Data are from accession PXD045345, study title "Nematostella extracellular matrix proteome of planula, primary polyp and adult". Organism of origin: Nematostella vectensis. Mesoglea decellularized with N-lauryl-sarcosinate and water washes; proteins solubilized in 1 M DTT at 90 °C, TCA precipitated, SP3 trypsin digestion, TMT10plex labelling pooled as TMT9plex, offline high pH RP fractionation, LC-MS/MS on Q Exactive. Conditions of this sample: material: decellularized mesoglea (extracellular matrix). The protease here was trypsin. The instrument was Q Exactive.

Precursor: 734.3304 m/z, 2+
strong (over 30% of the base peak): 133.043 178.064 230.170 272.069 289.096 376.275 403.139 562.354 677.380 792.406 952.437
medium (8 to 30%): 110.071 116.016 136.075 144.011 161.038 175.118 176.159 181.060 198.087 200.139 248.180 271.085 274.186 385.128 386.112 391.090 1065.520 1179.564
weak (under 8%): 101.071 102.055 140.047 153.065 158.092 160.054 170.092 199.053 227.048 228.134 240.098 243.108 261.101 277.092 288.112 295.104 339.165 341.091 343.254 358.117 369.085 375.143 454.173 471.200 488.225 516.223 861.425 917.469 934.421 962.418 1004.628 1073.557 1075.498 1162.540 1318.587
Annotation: 101.07 = Imm-Q; 133.04 = a1; 200.14 = internal NI-CO; 228.13 = internal NI; 230.17 = cleaved tag; 243.11 = internal QN; 261.10 = a2; 271.09 = b2-H2O; 272.07 = b2-NH3; 289.10 = b2; 375.14 = a3; 376.28 = y1; 385.13 = b3-H2O; 386.11 = b3-NH3; 391.09 = internal C(cam)DD; 403.14 = b3; 488.23 = a4; 516.22 = b4; 562.35 = y2; 677.38 = y3; 792.41 = y4; 934.42 = y5-H2O; 952.44 = y5; 1065.52 = y6; 1162.54 = y7-NH3; 1179.56 = y7
Ranked matches:
* C(cam)QNIC(cam)DDWK(tmt) 99%
PTMs: carbamidomethylation on C1, carbamidomethylation on C5 and a TMT 6/10/11-plex tag on K9 | Precursor error: -1.6 ppm | Bond coverage: 7 of 8 | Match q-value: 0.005 | Order not fixed by the main ion series: C1-Q2